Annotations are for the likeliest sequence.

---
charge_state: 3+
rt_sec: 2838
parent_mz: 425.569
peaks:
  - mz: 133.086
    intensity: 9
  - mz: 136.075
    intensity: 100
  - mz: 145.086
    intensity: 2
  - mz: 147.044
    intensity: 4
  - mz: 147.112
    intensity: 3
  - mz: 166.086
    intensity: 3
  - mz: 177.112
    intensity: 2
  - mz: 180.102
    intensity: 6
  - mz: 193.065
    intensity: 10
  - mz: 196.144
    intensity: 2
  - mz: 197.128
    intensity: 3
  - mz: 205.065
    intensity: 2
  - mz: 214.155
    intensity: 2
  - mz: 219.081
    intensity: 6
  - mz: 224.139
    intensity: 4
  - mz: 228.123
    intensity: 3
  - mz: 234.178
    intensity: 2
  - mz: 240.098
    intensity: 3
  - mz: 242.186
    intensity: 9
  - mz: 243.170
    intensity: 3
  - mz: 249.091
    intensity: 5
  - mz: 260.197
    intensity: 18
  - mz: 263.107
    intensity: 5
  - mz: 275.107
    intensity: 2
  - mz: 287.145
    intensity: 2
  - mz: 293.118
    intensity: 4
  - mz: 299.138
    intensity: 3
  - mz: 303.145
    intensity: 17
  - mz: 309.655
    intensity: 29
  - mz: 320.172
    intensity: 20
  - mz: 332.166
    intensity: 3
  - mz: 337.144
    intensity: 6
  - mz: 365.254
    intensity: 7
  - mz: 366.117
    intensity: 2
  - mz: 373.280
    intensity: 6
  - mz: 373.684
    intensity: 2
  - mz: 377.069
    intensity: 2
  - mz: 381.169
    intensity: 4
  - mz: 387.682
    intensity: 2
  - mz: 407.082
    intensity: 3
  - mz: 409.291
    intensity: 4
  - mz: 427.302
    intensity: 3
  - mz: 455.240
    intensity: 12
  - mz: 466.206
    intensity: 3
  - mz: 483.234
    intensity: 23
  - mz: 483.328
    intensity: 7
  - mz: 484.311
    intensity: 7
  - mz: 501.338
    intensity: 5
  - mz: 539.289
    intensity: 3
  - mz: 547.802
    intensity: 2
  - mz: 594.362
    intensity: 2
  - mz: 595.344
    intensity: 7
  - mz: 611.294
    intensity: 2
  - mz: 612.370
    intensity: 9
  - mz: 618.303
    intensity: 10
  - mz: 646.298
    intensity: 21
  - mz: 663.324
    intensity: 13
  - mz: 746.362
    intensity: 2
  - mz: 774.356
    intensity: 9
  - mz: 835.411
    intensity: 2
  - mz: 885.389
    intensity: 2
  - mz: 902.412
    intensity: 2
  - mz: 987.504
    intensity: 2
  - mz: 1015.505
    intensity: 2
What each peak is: 260.197 is y2, 373.280 is y3, 501.338 is y4, 320.172 is b2, 483.234 is b3, 646.298 is b4, 774.356 is b5, 387.682 is b5++, 902.412 is b6, 1015.505 is b7, 242.186 is y2-H2O, 243.170 is y2-NH3, 483.328 is y4-H2O, 484.311 is y4-NH3, 612.370 is y5-NH3, 547.802 is y8-NH3++, 303.145 is b2-NH3, 466.206 is b3-NH3, 885.389 is b6-NH3, 455.240 is a3, 618.303 is a4, 746.362 is a5, 987.504 is a7, 611.294 is int(RYYQ), 136.075 is imm Y
Likeliest peptide: YRYYQQLKL
Conf.: firm, 99%
PTMs: none | Matched intensity: 62% | Bonds covered: 6 of 8 | Protein: Equilibrative nucleoside transporter 1 (SLC29A1, Q99808) | Taxon: Homo sapiens | Observed mass: 1273.685 Da | Residues whose order the peaks leave open: Y1-R2, K8-L9

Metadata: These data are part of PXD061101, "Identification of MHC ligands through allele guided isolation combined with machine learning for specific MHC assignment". The origin of the sample is Homo sapiens. W6/32 immunoprecipitation of MHC class I from CHAPS lysates, TFA elution, split onto C18 Sep-Pak with 5/20/35/50% ACN or sequential elution, C18 desalting; nanoLC (EASY-nLC 1200, C18-AQ, 44 min) on Orbitrap Exploris 480 / Q Exactive, DDA. Sample details: strain: LP-1; material: cell line MHC class I immunopeptides; extract: 20% acetonitrile C18 elution. The peptides were analyzed without enzymatic digestion. Spectra were acquired by HCD fragmentation.